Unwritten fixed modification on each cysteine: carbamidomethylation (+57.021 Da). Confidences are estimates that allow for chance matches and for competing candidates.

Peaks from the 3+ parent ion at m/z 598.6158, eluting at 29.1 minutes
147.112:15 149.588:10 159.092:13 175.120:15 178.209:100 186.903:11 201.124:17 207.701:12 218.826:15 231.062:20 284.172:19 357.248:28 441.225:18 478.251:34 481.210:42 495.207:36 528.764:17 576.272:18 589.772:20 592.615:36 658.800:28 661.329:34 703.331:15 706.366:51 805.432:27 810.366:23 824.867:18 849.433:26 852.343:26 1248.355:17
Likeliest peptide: DDLEHQGGHVLDHGHK
Chance of being right: 99%
Elemental formula: C75H112N26O26
Calculated monoisotopic mass: 1792.8241 Da
Explained intensity: 45%
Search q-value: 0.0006
Assignments:
147.11 → y1
231.06 → b2
284.17 → y2
478.25 → y4
495.21 → b9++
528.76 → y10++
592.62 → precursor-H2O+++
658.80 → b12++
661.33 → y12++
706.37 → y6
805.43 → y7
852.34 → b8

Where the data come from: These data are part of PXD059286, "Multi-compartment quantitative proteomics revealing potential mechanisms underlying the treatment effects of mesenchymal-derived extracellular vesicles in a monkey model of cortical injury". Derived from Macaca mulatta. For digestion, trypsin was used. How were the spectra acquired? On Orbitrap Fusion Lumos, using HCD.